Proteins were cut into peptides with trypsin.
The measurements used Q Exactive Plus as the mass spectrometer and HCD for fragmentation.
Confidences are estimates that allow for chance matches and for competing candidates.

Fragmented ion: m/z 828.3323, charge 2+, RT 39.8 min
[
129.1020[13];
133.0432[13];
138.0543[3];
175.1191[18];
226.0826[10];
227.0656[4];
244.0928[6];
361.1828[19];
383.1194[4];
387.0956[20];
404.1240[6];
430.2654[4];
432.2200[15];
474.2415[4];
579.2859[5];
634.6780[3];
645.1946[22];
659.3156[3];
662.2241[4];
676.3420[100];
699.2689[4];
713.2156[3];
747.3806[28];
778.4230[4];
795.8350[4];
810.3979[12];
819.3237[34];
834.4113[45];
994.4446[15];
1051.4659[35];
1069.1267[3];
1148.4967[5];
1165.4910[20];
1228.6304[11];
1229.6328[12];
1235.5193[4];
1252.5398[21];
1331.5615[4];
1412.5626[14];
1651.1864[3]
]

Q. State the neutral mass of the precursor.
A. It comes to 1654.650 Da, via (m/z − 1.00728) × 2.

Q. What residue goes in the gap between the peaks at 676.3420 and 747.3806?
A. The spacing of 71.0386 matches alanine (A), whose residue mass is 71.0371.

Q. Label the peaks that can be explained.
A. y1 = 175.12, y3 = 361.18, y4 = 432.22, y5 = 579.29, y6 = 676.34, y7 = 747.38, y8 = 834.41, y9 = 994.44, y10 = 1051.47, y12 = 1252.54, y13 = 1412.56, b2 = 244.09, b3 = 404.12, b6 = 662.22, y6-NH3 = 659.32, y12-NH3 = 1235.52, b2-H2O = 226.08, b2-NH3 = 227.07, b3-NH3 = 387.10, b6-NH3 = 645.19, prec-H2O++ = 819.32, immonium C(cam) = 133.04

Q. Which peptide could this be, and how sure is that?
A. QDC[Carbamidomethyl]SNGC[Carbamidomethyl]SAPFAGER - secure, 99%

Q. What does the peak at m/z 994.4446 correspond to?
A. mz=994.4446; ion=y9; description=the last 9 residues (CSAPFAGER), charge 1+